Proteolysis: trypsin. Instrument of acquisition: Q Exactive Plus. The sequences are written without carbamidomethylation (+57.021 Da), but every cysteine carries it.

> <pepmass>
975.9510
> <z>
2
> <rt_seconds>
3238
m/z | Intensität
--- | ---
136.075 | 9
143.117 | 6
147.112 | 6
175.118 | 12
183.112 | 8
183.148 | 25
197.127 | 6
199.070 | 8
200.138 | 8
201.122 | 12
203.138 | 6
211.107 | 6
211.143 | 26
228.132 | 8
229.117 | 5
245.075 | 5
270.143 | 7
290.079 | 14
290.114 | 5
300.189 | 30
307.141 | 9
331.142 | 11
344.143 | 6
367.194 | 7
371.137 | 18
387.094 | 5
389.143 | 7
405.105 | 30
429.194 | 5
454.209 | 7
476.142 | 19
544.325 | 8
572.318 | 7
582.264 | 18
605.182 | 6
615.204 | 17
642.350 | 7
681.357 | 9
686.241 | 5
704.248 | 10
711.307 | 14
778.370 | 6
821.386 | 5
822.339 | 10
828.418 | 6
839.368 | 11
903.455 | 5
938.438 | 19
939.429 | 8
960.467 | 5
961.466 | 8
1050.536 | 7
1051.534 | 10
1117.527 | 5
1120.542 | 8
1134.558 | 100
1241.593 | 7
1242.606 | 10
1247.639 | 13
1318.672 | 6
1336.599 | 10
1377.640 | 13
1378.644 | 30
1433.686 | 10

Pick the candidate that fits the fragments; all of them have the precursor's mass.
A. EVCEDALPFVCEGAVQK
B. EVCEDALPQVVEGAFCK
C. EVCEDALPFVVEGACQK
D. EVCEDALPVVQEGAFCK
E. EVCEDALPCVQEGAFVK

Option D: EVCEDALPVVQEGAFCK.

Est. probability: 0.99
Explained peaks:
  147.112 y1
  183.148 int. LP-CO
  197.127 int. PV
  200.138 int. VQ-CO
  201.122 a2
  211.107 b2-H2O
  211.143 int. LP
  228.132 int. VQ
  229.117 b2
  245.075 int. ED
  290.079 int. CE
  290.114 y2-NH3
  307.141 y2
  371.137 b3-H2O
  387.094 int. CED-H2O
  389.143 b3
  405.105 int. CED
  429.194 int. EDAL
  454.209 y3
  476.142 int. CEDA
  582.264 y5
  615.204 b5-H2O
  686.241 b6-H2O
  704.248 b6
  711.307 y6
  822.339 y7-NH3
  839.368 y7
  938.438 y8
  1117.527 y10-NH3
  1134.558 y10
  1247.639 y11
  1318.672 y12
  1433.686 y13